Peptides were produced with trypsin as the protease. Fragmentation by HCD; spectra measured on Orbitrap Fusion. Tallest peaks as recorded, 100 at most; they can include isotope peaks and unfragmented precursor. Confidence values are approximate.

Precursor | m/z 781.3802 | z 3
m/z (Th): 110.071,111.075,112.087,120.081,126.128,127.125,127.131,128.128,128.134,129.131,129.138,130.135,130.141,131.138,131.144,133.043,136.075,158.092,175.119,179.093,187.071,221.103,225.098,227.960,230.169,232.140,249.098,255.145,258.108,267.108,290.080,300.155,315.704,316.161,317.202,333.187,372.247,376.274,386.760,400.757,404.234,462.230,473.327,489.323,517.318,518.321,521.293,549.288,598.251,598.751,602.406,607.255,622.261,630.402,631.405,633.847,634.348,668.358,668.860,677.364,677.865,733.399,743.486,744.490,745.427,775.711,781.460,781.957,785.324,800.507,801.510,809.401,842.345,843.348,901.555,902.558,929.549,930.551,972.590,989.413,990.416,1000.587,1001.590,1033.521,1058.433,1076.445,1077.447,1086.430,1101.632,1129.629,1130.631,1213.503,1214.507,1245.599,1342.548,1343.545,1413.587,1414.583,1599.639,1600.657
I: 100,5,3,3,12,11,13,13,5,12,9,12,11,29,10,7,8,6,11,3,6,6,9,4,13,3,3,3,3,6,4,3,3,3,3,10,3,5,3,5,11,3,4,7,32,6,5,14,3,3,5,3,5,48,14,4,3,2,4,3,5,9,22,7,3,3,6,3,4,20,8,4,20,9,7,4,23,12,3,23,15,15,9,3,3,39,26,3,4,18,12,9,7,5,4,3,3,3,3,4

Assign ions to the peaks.
175.119 y1+ +R; 232.140 y2+ +G; 333.187 y3+ +T; 462.230 y4+ +E; 622.261 y5+ +C[Carbamidomethyl]; 785.324 y6+ +Y; 842.345 y7+ +G; 989.413 y8+ +F; 1076.445 y9+ +S; 1213.503 y10+ +H; 607.255 y10++; 1342.548 y11+ +E; 1413.587 y12+ +A; 1599.639 y14+ +GE; 317.202 b1+ +[TMT6plex]-S; 404.234 b2+ +S; 517.318 b3+ +L; 630.402 b4+ +L; 743.486 b5+ +L; 800.507 b6+ +G; 929.549 b7+ +E; 1000.587 b8+ +A; 1129.629 b9+ +E; 633.847 b10++ +H; 677.364 b11++ +S; 158.092 y1-NH3+; 316.161 y3-NH3+; 1058.433 y9-H2O+; 598.251 y10-H2O++; 668.358 b11-H2O++; 489.323 a3+; 602.406 a4+; 901.555 a7+; 972.590 a8+; 1101.632 a9+; 775.711 prec-NH3+++; 187.071 int(GE); 225.098 int(HS); 249.098 int(EH-H2O); 258.108 int(GEA); 267.108 int(EH); 290.080 int(C[Carbamidomethyl]E); 300.155 int(LGE); 110.071 immonium H; 112.087 immonium R-NH3; 120.081 immonium F; 133.043 immonium C(cam); 136.075 immonium Y; 230.169 intact tag; 126.128 reporter ion; 127.125 reporter ion; 127.131 reporter ion; 128.128 reporter ion; 128.134 reporter ion; 129.131 reporter ion; 129.138 reporter ion; 130.135 reporter ion; 130.141 reporter ion; 131.138 reporter ion; 131.144 reporter ion; 111.075 immonium H M+1; 518.321 b3+ M+1; 598.751 y10-H2O++ M+1; 631.405 b4+ M+1; 634.348 b10++ M+1; 668.860 b11-H2O++ M+1; 744.490 b5+ M+1; 801.510 b6+ M+1; 843.348 y7+ M+1; 902.558 a7+ M+1; 930.551 b7+ M+1; 990.416 y8+ M+1; 1001.590 b8+ M+1; 1077.447 y9+ M+1; 1130.631 b9+ M+1; 1214.507 y10+ M+1; 1343.545 y11+ M+1; 1414.583 y12+ M+1

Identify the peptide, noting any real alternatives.
[TMT6plex]-SSLLLGEAEHSFGYC[Carbamidomethyl]ETGR
Posterior probability: 0.99
Other contenders: nothing close

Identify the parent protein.
Uncharacterized protein, isoform C (Dmel\CG30122, E1JGL8), residues 383 to 401 (shared; other genes: 3).

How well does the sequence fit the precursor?
The error is -1.0 ppm, given a calculated m/z of 781.3810.

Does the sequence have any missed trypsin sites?
No.

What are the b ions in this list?
b1, b2, b3, b4, b5, b6, b7, b8, b9, b10 and b11.